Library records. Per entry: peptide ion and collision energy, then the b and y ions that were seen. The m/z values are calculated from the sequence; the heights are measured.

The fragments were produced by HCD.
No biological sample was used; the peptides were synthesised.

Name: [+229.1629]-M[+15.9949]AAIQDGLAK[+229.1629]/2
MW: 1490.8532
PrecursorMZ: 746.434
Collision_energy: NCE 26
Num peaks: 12
376.28 43 y1
377.21 14 b1
447.31 14 y2
519.28 29 b3
617.42 100 y4
632.36 29 b4
860.50 29 y6
875.45 43 b6
973.59 14 y7
1044.63 29 y8
1115.66 29 y9
1116.59 14 b9

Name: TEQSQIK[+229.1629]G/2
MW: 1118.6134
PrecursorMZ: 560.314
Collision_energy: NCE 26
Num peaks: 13
231.10 30 b2
359.16 27 b3
433.30 99 y2
445.27 29 y6++
446.19 9 b4
509.79 6 y7++
522.80 21 b7++
546.38 73 y3
574.25 19 b5
674.44 36 y4
687.33 16 b6
761.47 100 y5
889.53 38 y6

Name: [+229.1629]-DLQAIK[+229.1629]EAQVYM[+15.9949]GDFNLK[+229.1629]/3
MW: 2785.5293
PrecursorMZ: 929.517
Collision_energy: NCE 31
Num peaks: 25
345.20 21 b1
376.28 43 y1
458.28 14 b2
489.36 14 y2
564.36 21 b6++
586.34 14 b3
603.40 14 y3
628.88 36 b7++
657.38 14 b4
664.40 29 b8++
728.43 100 b9++
750.47 43 y4
770.46 14 b5
777.97 93 b10++
859.50 50 b11++
865.50 7 y5
922.52 36 y6
933.02 21 b12++
1009.05 7 y13++
1019.04 21 b14++
1069.55 14 y7
1149.60 7 b16++
1221.68 7 y17++
1232.62 21 y8
1331.69 7 y9

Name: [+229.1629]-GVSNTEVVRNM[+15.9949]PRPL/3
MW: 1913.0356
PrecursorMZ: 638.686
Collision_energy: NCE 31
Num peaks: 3
229.15 100 y2
549.32 100 y9++
817.43 100 b6

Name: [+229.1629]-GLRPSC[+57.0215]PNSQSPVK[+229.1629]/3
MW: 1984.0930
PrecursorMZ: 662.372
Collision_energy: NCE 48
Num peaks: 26
278.69 7 b3++
286.70 8 y3++
287.19 20 b1
327.22 3 b4++
370.73 6 b5++
376.28 100 y1
400.28 23 b2
437.76 2 y6++
450.75 8 b6++
475.34 27 y2
499.28 4 b7++
543.31 2 y8++
556.30 14 b8++
556.38 6 b3
572.40 40 y3
599.81 8 b9++
659.43 15 y4
663.84 7 b10++
707.36 2 b11++
715.37 2 y11++
740.46 3 b5
787.49 2 y5
874.52 2 y6
900.49 2 b6
1111.59 2 b8
1198.62 2 b9

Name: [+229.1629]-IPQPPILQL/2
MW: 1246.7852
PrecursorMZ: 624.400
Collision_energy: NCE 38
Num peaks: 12
132.10 2 y1
260.16 6 y2
343.25 29 b1
373.24 2 y3
440.31 4 b2
568.37 100 b3
583.38 1 y5
665.42 3 b4
680.43 6 y6
762.47 1 b5
875.56 19 b6
988.64 5 b7

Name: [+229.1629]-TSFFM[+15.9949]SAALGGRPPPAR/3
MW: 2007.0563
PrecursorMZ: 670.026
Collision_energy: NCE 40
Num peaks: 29
172.11 1 y3++
175.12 57 y1
220.63 1 y4++
246.16 2 y2
269.16 6 y5++
331.22 15 b1
343.21 7 y3
347.21 2 y6++
375.72 2 y7++
404.23 4 y8++
418.25 16 b2
440.26 11 y4
460.77 3 y9++
496.29 4 y10++
531.81 18 y11++
537.31 100 y5
565.32 44 b3
575.33 10 y12++
712.39 36 b4
736.38 2 b12++
750.44 1 y7
859.42 3 b5
917.48 1 b16++
920.54 2 y9
946.45 3 b6
991.58 2 y10
1017.49 2 b7
1088.53 2 b8
1149.65 2 y12

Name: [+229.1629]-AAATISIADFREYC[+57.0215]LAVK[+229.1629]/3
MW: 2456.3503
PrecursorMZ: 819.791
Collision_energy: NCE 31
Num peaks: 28
301.21 8 b1
372.24 6 b2
376.28 13 y1
443.28 6 b3
475.34 5 y2
544.33 6 b4
546.38 6 y3
657.41 7 b5
659.47 3 y4
673.89 4 b11++
707.89 100 y9++
738.41 1 b12++
744.45 5 b6
765.40 1 y10++
857.53 3 b7
899.95 1 b14++
900.98 5 y13++
928.57 4 b8
956.50 2 b15++
957.52 4 y14++
982.56 3 y6
992.01 5 b16++
1008.05 4 y15++
1041.55 4 b17++
1043.59 49 b9
1079.08 6 y17++
1111.60 3 y7
1190.66 1 b10

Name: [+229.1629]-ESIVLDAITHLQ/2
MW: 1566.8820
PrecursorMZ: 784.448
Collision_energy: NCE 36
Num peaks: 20
147.08 13 y1
260.16 30 y2
359.21 25 b1
397.22 60 y3
446.24 24 b2
498.27 27 y4
559.33 57 b3
611.35 4 y5
654.87 30 b10++
658.40 85 b4
682.39 8 y6
711.41 12 b11++
771.48 31 b5
797.42 2 y7
886.51 99 b6
910.50 2 y8
957.55 100 b7
1009.57 1 y9
1070.63 43 b8
1171.68 49 b9

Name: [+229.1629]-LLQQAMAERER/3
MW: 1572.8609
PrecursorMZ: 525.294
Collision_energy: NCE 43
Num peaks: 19
175.12 47 y1
230.63 8 y3++
304.16 15 y2
330.67 3 y5++
343.25 100 b1
396.20 2 y6++
431.71 2 y7++
456.34 94 b2
460.26 4 y3
495.74 1 y8++
559.77 2 y9++
584.40 56 b3
616.31 6 y10++
660.34 6 y5
712.46 19 b4
783.49 7 b5
791.38 4 y6
862.42 7 y7
990.48 3 y8